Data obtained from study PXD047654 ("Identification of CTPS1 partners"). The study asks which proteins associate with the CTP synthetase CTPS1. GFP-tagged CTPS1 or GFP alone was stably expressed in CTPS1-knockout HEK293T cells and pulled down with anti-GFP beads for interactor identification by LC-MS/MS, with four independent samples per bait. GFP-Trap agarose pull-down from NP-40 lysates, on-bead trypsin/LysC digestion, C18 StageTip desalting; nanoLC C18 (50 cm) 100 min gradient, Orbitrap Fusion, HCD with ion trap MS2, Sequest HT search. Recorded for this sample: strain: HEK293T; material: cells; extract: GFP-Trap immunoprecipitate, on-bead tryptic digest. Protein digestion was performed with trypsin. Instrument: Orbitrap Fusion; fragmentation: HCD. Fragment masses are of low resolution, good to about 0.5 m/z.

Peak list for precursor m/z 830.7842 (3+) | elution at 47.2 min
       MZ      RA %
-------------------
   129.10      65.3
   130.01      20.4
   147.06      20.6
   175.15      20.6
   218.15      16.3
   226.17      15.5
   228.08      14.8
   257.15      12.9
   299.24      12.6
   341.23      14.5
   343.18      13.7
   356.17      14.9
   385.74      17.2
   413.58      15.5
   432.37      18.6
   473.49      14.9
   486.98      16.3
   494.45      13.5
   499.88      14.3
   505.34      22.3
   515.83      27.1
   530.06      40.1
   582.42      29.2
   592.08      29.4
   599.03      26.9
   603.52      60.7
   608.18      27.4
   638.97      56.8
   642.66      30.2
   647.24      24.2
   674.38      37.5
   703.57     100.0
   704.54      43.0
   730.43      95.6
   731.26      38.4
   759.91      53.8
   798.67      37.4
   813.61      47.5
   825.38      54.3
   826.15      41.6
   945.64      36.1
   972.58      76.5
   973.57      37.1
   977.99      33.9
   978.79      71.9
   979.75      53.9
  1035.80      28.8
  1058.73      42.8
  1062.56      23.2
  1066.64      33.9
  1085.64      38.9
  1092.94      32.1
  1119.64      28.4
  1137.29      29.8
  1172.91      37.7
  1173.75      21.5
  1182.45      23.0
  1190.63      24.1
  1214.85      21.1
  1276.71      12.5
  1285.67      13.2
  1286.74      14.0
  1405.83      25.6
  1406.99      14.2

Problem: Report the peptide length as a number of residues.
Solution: Length: 22 residues.

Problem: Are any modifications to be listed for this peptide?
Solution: No, nothing to report.

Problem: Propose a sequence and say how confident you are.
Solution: KFRPLSSELFAELNKPQESAAK (0.99)

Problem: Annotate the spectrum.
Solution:
129.10,y1-H2O+
147.06,y1+
218.15,y2+
432.37,b3+
473.49,b8++
486.98,y9++
505.34,y5+
530.06,b9++
599.03,y11-H2O++
603.52,b10++
608.18,y11++
638.97,b11++
703.57,b12++
730.43,y7+
731.26,y7+ 13C
759.91,b13++
945.64,b8+
972.58,y9+
973.57,y9+ 13C
1085.64,y10+
1137.29,b20++
1172.91,b21++
1214.85,y11+
1276.71,b11+
1285.67,y12+
1405.83,b12+
1406.99,b12+ 13C